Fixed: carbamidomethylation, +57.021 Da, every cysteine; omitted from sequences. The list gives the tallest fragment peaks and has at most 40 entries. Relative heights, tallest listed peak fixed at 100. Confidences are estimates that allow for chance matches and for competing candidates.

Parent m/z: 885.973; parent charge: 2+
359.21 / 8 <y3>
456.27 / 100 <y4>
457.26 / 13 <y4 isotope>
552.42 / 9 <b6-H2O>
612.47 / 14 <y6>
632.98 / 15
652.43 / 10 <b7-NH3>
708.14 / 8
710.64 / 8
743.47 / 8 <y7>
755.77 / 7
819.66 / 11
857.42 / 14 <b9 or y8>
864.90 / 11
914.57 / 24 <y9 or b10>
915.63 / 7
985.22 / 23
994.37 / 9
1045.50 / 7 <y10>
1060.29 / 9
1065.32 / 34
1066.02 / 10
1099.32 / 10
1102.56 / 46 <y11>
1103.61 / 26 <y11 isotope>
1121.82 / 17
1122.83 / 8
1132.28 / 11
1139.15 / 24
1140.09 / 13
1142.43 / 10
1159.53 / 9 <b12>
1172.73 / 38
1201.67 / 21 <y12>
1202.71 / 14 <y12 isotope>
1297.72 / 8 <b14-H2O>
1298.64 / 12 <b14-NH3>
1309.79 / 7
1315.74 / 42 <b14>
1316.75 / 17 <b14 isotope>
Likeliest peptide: SLNVGVVGMGNMGVPIAR
Assignment confidence: 0.99
Other candidates: n/a
Mods: none | Chemical formula: C75H131N23O22S2 | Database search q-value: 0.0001 | Protein's organism: Trypanosoma brucei | Observed mass: 1769.931 Da

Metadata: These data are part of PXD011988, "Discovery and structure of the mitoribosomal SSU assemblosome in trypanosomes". Sampled organism(s): Trypanosoma brucei brucei TREU927. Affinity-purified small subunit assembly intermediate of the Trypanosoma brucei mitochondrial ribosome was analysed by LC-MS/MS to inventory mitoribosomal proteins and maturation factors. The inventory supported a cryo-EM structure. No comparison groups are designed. Digest: trypsin. Data were collected on LTQ Orbitrap Elite. MS2 resolution: low (0.5 m/z tolerance).